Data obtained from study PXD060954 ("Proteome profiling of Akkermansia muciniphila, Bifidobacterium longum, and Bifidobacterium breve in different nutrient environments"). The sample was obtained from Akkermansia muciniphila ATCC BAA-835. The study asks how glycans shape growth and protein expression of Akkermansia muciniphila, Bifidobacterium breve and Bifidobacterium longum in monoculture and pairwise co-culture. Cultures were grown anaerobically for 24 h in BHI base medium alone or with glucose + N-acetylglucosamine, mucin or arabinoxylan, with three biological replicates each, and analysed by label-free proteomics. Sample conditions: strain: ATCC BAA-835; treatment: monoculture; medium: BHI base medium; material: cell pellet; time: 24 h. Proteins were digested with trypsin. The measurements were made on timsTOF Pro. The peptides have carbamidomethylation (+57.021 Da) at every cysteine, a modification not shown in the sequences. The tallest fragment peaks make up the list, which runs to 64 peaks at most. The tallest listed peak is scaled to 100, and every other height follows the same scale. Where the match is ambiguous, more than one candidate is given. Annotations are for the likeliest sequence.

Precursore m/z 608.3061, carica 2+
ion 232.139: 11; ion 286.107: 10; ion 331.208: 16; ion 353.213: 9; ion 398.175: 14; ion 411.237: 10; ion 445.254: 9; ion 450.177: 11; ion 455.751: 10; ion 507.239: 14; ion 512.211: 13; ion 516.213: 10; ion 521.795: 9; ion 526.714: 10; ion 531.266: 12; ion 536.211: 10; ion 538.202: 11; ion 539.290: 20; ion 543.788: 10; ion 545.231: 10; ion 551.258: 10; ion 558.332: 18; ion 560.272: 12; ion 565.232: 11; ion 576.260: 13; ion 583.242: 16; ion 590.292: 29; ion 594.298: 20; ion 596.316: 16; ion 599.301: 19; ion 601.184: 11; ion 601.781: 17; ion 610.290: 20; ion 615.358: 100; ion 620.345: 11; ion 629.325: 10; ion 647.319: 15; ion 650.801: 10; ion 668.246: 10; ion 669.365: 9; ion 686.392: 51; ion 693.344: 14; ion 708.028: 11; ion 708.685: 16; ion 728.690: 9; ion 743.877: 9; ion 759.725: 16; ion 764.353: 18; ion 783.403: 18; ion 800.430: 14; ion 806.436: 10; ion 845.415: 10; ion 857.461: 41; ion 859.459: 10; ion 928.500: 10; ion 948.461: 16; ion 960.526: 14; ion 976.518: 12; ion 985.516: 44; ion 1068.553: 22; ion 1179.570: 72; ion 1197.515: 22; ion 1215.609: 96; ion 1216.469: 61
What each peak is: 232.139 y2+, 331.208 y3+, 445.254 y4+, 512.211 b6-H2O+, 543.788 y12++, 558.332 y5+, 583.242 b7-H2O+, 599.301 precursor-H2O++, 615.358 y6+, 669.365 y7-NH3+, 686.392 y7+, 783.403 y8-NH3+, 800.430 y8+, 857.461 y9+, 928.500 y10+, 985.516 y11+, 1068.553 y12-H2O+, 1215.609 precursor+
Likeliest peptide: ETGAGNAGLNVGR (confidence 99%)
Modified residues: none
Chemical formula: C48H82N18O19
Calculated mass: 1214.6004 Da
Error: -2.2 ppm
Matched intensity: 42%
Residues whose order the peaks leave open: G12-R13